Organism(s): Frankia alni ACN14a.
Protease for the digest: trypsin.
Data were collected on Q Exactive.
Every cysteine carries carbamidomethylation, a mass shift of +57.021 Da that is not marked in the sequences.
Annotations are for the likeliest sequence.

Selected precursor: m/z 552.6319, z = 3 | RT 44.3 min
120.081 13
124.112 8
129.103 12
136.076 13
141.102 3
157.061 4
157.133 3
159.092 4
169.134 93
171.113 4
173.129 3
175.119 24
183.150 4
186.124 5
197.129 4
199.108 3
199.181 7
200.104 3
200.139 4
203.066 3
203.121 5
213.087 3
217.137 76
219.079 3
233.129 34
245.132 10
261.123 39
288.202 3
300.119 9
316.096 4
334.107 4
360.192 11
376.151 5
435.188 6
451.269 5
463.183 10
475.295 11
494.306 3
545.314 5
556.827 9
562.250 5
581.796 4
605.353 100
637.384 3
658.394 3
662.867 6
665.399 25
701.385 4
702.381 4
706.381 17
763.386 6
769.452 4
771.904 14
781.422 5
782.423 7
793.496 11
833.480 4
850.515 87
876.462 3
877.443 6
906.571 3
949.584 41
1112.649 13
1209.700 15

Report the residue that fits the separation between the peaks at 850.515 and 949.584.
Gap 99.069: valine (V), residue mass 99.068.

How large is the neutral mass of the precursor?
(m/z − 1.00728) × 3 = 1654.874 Da.

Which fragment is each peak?
imm Y at 136.076, y(1) at 175.119, int GK at 186.124, int SD at 203.066, int DP at 213.087, a(2) at 217.137, int MS at 219.079, int PY-CO at 233.129, b(2) at 245.132, int PY at 261.123, y(2) at 288.202, int SDP at 300.119, int MSD-H2O at 316.096, int MSD at 334.107, int PYV at 360.192, int DPY at 376.151, y(3) at 451.269, int SDPY at 463.183, y(8)++ at 475.295, y(9)++ at 556.827, y(10)++ at 605.353, int PYVGKL at 658.394, y(11)++ at 662.867, y(5) at 665.399, y(12)++ at 706.381, y(13)-NH3++ at 763.386, y(13)++ at 771.904, y(6) at 793.496, y(7) at 850.515, y(8) at 949.584, y(9) at 1112.649, y(10) at 1209.700

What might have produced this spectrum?
IMSDPYVGKLTYIR
Confidence: very strong

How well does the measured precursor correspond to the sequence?
The computed m/z is 552.6324; the error is therefore -0.8 ppm.

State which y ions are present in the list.
y1, y2, y3, y5, y6, y7, y8, y9, y10, y11, y12 and y13.

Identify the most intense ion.
The signal at m/z 605.353 is annotated y(10)++: the last 10 residues (PYVGKLTYIR), charge 2+.